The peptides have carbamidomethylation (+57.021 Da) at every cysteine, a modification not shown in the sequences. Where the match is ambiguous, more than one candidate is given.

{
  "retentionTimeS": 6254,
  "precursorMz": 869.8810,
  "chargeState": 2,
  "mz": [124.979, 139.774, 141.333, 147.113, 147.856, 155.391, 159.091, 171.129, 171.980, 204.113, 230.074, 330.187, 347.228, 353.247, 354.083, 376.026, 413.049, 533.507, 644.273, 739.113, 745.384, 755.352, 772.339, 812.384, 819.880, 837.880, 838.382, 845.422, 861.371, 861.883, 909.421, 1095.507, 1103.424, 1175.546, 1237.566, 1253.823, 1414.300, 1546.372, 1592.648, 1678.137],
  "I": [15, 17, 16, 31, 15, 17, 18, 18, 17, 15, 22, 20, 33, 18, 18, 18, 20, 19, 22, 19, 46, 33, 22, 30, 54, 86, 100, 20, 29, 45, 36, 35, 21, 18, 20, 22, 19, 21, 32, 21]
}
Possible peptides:
- DNWK[Succinyl]WHM[Oxidation]YDTVK (0.90)
PTMs: succinylation on K4 and oxidation on M7
Chemical formula: C79H107N19O24S
Precursor mass error: +1.0 ppm
From protein: Succinate dehydrogenase [ubiquinone] flavoprotein subunit, mitochondrial (SDH1, Q00711)
Neutral mass: 1737.747 Da
Residues the ladder does not order: W3-K4, H6-D9, T10-V11
Fragment ions: {"y1": 147.11, "y3": 347.23, "y7": 909.42, "y8": 1095.51, "y10++": 755.35, "y11++": 812.38, "b2": 230.07, "b4": 644.27, "b11": 1592.65, "y7-CH4SO": 845.42, "precursor-CH4SO++": 837.88, "precursor-NH3++": 861.37, "W immonium": 159.09, "precursor-CH4SO++ isotope": 838.38}

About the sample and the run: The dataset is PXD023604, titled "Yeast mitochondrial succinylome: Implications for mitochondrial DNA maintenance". The origin of the sample is Saccharomyces cerevisiae. Sample conditions: material: mitochondria (mitoplasts); genotype: wild type; extract: anti-succinyllysine enrichment. Proteins were digested with trypsin. Data were collected with HCD fragmentation on LTQ Orbitrap Elite.